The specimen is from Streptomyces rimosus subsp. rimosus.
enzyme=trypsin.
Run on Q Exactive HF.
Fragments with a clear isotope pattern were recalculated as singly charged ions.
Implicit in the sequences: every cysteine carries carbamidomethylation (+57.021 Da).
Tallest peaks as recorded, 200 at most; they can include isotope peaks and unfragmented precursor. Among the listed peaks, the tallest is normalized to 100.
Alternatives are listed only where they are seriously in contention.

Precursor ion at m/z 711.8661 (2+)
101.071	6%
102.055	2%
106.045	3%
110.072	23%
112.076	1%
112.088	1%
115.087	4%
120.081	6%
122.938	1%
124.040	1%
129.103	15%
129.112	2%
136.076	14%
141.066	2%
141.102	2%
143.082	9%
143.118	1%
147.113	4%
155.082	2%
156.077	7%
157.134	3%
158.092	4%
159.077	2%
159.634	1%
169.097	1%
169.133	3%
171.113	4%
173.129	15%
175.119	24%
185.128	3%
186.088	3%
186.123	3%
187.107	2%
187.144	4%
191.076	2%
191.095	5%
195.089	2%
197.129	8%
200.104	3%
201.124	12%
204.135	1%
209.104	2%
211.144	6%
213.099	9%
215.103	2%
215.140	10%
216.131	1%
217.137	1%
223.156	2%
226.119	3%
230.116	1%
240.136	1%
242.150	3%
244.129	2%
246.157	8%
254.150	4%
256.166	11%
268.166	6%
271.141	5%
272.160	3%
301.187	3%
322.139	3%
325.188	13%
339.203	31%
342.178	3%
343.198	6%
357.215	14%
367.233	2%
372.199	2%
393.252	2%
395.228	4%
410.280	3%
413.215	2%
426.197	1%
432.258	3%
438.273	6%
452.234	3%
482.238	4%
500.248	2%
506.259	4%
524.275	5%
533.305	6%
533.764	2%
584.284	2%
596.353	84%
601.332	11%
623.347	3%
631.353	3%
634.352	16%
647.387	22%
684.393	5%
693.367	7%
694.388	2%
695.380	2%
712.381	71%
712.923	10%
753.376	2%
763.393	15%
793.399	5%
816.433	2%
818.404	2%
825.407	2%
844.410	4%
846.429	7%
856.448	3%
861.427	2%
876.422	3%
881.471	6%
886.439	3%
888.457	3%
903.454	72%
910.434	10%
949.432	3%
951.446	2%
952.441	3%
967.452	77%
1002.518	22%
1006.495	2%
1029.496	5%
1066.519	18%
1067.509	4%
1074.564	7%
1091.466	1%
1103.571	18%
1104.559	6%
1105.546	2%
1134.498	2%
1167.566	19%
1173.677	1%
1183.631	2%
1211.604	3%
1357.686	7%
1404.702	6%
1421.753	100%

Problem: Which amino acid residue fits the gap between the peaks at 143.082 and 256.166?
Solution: That is a gap of 113.084, so it matches leucine or isoleucine (L/I) (residue mass 113.084).

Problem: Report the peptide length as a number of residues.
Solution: 14 residues in total.

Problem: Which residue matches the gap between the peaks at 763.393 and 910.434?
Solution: The distance between the peaks is 147.041, which fits the residue mass of methionine (M) with oxidation, 147.035.

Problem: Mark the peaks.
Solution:
967.45,y9
903.45,y9-64
339.20,b4-18
175.12,y1
1002.52,y10-64
1167.57,y11
1103.57,y11-64
1066.52,y10
634.35,y6
763.39,y7
357.22,b4
256.17,b3
910.43,y8
143.08,b2
246.16,y2
846.43,y8-64
438.27,b5-18
533.31,y5
115.09,a2
158.09,y1-17
949.43,y9-18
432.26,y4
584.28,y11^2+
533.76,y10^2+
102.06,immonium E
129.11,immonium R
112.09,immonium R-17

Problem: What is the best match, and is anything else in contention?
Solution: AAITVGM[Oxidation]ETTSVAR
Estimated confidence: firm
Next best: none in contention

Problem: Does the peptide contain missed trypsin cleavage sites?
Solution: No, none.

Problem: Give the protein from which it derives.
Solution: Cupin domain protein (SRIMR7_19410, A0ABY3Z7A2), residues 60 to 73.

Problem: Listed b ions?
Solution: b2, b3 and b4.

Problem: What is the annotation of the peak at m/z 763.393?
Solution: m/z 763.393 is labelled y7, which refers to the last 7 residues (ETTSVAR), charge 1+.